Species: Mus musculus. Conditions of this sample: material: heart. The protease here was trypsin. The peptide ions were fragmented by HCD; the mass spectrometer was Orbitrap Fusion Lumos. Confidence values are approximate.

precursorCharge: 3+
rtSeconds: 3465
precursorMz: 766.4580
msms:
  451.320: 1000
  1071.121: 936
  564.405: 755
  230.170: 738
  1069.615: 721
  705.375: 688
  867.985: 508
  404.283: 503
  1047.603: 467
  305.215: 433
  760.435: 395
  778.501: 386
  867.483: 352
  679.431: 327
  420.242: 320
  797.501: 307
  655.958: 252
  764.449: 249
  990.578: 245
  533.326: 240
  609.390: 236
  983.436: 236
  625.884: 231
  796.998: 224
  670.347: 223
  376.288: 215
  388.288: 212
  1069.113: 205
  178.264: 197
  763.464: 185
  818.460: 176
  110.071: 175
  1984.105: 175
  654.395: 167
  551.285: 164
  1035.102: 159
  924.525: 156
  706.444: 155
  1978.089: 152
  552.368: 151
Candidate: [TMTpro]-VEGDLK[TMTpro]GPDVDIK[TMTpro] (confidence 99%)
PTMs: a TMTpro tag on the N-terminus, a TMTpro tag on K6 and a TMTpro tag on K13; Explained intensity: 56%; Bonds covered: 10 of 12; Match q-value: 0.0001; Protein match: AHNAK nucleoprotein (Ahnak, E9Q616); Species: Mus musculus; Residues whose order the peaks leave open: G3-D4, P8-D9
Peak labels:
mz,ion
451.320,y1
564.405,y2
705.375,b4
867.985,b11(2+) iso1
404.283,b1
1047.603,y7
305.215,cleaved tag
760.435,b9(2+)
778.501,y4
867.483,b11(2+)
679.431,y3
797.501,y9(2+) iso1
990.578,y6
533.326,b2
625.884,b6(2+)
796.998,y9(2+)
376.288,a1
818.460,b5
654.395,b7(2+)